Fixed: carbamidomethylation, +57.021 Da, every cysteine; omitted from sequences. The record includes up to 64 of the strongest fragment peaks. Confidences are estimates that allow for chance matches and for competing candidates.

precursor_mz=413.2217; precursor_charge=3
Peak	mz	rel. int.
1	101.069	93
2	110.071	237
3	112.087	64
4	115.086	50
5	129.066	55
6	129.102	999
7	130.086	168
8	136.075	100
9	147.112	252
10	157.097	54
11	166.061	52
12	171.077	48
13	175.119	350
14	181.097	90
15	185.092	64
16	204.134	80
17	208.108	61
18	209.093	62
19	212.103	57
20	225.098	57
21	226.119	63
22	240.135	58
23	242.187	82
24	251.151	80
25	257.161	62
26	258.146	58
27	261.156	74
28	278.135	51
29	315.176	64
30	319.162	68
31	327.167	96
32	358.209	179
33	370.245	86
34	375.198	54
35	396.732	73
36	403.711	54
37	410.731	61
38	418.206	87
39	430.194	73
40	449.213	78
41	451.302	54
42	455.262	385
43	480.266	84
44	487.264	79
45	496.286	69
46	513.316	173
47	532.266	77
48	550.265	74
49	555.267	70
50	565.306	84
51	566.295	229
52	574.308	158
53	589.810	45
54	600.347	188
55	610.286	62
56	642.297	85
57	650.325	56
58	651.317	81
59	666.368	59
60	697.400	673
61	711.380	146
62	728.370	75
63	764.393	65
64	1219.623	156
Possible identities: {"RRPSVSHQDR": 0.90}
Formula: C49H84N22O16
Monoisotopic mass: 1236.6436 Da
Intensity explained: 16%
Cleavages seen: 4 of 9
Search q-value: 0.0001
Precursor neutral mass: 1236.643 Da
Order not fixed by the main ion series: R1-V5, Q8-D9
Fragment annotation: 175.119 -> y_1 +R, 418.206 -> y_3 +QD, 555.267 -> y_4 +H, 278.135 -> y_4++, 642.297 -> y_5 +S, 410.731 -> b_7++, 532.266 -> b_9++ +QD, 480.266 -> b_4-NH3, 666.368 -> b_6-NH3, 110.071 -> imm H, 112.087 -> imm R-NH3

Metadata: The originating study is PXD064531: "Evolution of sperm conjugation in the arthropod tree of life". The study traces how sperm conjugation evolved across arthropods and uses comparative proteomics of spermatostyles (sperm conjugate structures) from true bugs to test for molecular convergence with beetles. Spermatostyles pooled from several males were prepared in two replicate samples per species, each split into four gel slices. Recorded for this sample: organism: Cuerna striata; material: spermatostyles (pooled from several males); extract: SDS-PAGE gel slice, in-gel tryptic digest; fraction: gel slice 2. Proteins were proteolysed with trypsin. Acquisition instrument: Orbitrap Fusion Lumos.